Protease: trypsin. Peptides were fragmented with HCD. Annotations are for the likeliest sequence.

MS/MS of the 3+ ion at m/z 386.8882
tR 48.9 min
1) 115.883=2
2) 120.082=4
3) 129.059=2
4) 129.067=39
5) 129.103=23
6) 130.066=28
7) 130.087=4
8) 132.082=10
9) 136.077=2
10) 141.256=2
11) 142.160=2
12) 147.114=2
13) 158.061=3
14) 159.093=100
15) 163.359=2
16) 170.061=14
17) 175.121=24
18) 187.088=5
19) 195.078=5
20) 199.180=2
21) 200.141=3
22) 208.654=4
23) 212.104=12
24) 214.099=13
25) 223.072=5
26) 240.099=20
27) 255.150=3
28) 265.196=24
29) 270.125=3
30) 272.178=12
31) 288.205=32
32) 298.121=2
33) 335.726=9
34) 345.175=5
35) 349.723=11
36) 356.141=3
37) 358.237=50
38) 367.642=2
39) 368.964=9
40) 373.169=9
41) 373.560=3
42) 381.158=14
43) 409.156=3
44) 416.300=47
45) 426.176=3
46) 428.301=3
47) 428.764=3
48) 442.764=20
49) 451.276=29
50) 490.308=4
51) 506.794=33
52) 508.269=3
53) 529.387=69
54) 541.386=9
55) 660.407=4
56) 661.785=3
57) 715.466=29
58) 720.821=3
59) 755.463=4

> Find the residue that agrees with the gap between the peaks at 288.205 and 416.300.
Gap of 128.095 observed, consistent with residue mass 128.095 for lysine (K).

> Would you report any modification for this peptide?
No reportable modification.

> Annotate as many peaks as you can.
175.12 is y1, 288.21 is y2, 416.30 is y3, 208.65 is y3 2+, 529.39 is y4, 265.20 is y4 2+, 715.47 is y5, 358.24 is y5 2+, 451.28 is y6 2+, 200.14 is y3-NH3 2+, 349.72 is y5-NH3 2+, 442.76 is y6-NH3 2+, 506.79 is y7-NH3 2+, 240.10 is b2-H2O, 426.18 is b3-H2O, 345.18 is int(WW-CO), 373.17 is int(WW), 159.09 is immonium W

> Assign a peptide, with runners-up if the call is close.
EQWWLKLR, 0.99